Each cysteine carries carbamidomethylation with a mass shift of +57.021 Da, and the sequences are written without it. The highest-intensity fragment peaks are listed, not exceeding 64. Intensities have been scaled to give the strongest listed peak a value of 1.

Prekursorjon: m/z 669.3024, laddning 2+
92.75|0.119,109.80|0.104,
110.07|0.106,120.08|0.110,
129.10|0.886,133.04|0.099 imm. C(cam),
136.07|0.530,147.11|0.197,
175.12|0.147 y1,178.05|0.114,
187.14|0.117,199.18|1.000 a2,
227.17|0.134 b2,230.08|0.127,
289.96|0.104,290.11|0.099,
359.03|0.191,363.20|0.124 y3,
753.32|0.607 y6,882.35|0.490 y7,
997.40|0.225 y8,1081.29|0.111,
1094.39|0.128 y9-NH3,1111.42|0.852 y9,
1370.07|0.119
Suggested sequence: LLNDECTESTR (99%)
Chemical formula: C52H88N16O23S
Monoisotopic mass: 1336.5929 Da
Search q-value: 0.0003
Protein: Transcription regulatory protein SNF2 (SNF2, P22082)
Organism: Saccharomyces cerevisiae
Neutral mass: 1336.590 Da

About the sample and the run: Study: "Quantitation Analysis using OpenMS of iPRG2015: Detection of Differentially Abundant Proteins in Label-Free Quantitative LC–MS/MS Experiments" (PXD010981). This sample is of Saccharomyces cerevisiae origin. Recorded for this sample: strain: S288c (ATCC 204508); material: tryptic digest of whole cells with spiked-in protein digests; spike-in mixture: sample 1. Protease used: trypsin. The instrument was Q Exactive, and the fragmentation method was HCD.